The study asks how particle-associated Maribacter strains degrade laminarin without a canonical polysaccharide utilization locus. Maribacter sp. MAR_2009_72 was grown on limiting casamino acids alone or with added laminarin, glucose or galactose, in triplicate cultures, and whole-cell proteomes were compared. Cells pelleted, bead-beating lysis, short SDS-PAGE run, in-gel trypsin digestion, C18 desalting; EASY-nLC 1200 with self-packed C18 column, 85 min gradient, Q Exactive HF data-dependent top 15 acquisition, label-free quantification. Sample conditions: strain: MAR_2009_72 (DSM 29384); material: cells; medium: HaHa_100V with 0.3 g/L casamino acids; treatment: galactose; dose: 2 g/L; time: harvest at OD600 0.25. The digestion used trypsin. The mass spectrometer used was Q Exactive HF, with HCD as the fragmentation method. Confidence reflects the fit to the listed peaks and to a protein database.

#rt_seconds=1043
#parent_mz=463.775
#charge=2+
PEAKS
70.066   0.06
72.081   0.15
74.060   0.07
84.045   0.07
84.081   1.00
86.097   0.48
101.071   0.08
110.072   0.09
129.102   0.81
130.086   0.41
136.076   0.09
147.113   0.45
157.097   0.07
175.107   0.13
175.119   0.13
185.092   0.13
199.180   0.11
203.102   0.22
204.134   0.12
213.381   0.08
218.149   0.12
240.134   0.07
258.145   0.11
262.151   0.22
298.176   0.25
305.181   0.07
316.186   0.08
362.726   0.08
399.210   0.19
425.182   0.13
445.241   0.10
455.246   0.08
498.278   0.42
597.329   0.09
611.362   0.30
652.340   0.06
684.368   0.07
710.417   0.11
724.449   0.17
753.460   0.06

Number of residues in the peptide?
Peptide length = 8 residues.

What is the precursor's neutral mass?
Neutral mass: 925.535 Da; formula: (m/z − 1.00728) × 2.

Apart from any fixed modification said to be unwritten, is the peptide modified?
No reportable modification.

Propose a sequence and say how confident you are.
TTLIVSHR
How sure: confident, 99%

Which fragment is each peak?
{"y1": 175.12, "y3": 399.21, "y4": 498.28, "y5": 611.36, "y6": 724.45, "y6^2": 362.73, "b2": 203.10, "b3": 316.19, "b2-H2O": 185.09, "b3-H2O": 298.18, "a1": 74.06, "a2": 175.11, "imm. V": 72.08, "imm. L/I": 86.10, "imm. H": 110.07}

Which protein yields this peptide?
ATP-binding cassette, subfamily B (SAMN05192545_2286, A0ABY0UM66, Maribacter dokdonensis), residues 529 to 536 (not unique: other genes encoding it, 3).